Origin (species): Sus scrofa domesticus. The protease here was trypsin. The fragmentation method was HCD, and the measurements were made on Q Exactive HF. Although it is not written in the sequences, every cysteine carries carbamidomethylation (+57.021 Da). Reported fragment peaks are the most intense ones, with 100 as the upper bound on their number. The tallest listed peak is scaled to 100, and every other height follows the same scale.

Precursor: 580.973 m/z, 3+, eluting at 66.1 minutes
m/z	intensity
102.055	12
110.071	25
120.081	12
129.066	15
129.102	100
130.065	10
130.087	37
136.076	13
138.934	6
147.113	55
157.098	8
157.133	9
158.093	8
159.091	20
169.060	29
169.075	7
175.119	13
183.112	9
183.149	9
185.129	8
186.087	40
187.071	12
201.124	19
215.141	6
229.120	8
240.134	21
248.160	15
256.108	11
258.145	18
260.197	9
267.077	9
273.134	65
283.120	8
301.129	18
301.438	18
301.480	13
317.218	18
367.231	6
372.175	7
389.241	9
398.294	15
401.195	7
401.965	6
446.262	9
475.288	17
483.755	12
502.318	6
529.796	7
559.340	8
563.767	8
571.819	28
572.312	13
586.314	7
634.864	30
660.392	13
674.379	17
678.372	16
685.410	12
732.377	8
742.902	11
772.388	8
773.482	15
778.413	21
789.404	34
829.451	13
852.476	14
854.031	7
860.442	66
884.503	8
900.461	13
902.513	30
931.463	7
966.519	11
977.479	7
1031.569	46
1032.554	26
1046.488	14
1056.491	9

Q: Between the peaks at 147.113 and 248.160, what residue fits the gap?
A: The two peaks differ by 101.047; this matches threonine (T), residue mass 101.048.

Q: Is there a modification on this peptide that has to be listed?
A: None to report.

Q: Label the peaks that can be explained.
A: y1-H2O+ = 129.10, y1+ = 147.11, b2+ = 186.09, y1-NH3+ = 130.09, b15-NH3++ = 789.40, y11++ = 634.86, b2-NH3+ = 169.06, y14++ = 778.41, y12++ = 678.37, y2+ = 248.16, imm(E) = 102.06, y13++ = 742.90, a2+ = 158.09, y6+ = 732.38, y9++ = 529.80

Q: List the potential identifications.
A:
* GQAESPLGIRPQQMTK (confident)
Apparently also in the isolation window: KEELTLEGIK (2+, m/z 580.33): b2+ = 258.15, y2+ = 260.20, y3+ = 317.22, y4+ = 446.26, y6+ = 660.39, y7+ = 773.48, y9+ = 1031.57